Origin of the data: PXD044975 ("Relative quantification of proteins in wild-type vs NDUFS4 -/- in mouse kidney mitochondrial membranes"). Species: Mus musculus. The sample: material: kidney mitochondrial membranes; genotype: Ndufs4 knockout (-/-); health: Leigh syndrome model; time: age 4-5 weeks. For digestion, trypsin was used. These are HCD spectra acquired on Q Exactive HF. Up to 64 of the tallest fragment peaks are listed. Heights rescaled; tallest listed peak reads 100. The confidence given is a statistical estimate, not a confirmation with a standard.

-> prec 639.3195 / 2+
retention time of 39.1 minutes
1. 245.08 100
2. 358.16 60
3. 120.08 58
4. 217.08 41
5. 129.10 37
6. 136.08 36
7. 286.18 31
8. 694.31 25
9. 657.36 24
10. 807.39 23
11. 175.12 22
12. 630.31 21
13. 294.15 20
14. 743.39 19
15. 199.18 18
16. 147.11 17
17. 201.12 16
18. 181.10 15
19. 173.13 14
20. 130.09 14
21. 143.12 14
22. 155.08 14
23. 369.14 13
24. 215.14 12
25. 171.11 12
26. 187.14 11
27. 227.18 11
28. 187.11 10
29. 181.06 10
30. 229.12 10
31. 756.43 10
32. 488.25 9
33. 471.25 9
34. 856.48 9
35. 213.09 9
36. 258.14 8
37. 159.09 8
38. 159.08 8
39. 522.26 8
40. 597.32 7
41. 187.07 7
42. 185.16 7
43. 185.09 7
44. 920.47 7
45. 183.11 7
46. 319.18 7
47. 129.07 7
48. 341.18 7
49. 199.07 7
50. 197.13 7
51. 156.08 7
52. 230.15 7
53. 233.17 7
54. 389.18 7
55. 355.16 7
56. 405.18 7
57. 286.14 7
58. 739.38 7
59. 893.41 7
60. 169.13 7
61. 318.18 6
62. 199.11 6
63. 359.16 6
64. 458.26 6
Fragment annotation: 129.10 y1-H2O, 130.09 y1-NH3, 147.11 y1, 217.08 a2, 230.15 y2-CH4SO, 245.08 b2, 286.14 internal IGD, 294.15 y2, 358.16 b3, 405.18 y3-H2O, 458.26 y4-CH4SO, 471.25 b4, 522.26 y4, 630.31 parent-H2O(2+), 694.31 y6, 743.39 y7-CH4SO, 807.39 y7, 856.48 y8-CH4SO, 920.47 y8
Top candidate: DELLIGDVEM(+15.99)K 99%
PTMs: oxidation on M10
Cleavages seen: 7 of 10
Species: Mus musculus
Neutral mass: 1276.624 Da
Cleavage: one end was not made by the enzyme
Order taken from the database: D1-E2, G6-D7, V8-E9